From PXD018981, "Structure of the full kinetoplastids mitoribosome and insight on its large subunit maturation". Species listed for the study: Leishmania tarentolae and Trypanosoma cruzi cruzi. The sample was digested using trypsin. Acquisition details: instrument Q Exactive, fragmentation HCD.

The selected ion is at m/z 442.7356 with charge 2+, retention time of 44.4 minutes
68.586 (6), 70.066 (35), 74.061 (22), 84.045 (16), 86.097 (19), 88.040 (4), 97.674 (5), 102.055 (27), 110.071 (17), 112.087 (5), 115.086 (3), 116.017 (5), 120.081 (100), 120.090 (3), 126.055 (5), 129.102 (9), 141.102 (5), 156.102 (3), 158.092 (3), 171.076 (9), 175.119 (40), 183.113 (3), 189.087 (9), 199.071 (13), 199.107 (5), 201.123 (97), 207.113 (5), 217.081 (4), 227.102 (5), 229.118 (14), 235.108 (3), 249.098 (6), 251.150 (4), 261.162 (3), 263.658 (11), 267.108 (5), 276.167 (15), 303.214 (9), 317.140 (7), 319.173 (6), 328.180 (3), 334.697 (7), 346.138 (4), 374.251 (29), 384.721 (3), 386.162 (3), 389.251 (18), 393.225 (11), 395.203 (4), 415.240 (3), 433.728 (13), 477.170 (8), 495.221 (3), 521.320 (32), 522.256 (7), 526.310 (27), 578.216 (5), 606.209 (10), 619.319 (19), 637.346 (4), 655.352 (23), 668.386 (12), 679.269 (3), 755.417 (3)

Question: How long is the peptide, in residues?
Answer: 7 amino acid residues.

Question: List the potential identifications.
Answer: ESFFAKR (confidence 99%)

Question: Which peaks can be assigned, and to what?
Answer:
| m/z | ion |
|---|---|
| 175.12 | y1 |
| 303.21 | y2 |
| 374.25 | y3 |
| 521.32 | y4 |
| 261.16 | y4^2+ |
| 668.39 | y5 |
| 334.70 | y5^2+ |
| 755.42 | y6 |
| 217.08 | b2 |
| 158.09 | y1-NH3 |
| 199.07 | b2-H2O |
| 346.14 | b3-H2O |
| 102.06 | a1 |
| 189.09 | a2 |
| 433.73 | precursor-H2O^2+ |
| 84.05 | immonium E-H2O |
| 112.09 | immonium R-NH3 |
| 120.08 | immonium F |

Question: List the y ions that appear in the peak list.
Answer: y1, y2, y3, y4, y5 and y6.

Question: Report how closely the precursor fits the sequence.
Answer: The error is +1.6 ppm, given a calculated m/z of 442.7349.

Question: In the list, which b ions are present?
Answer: b2.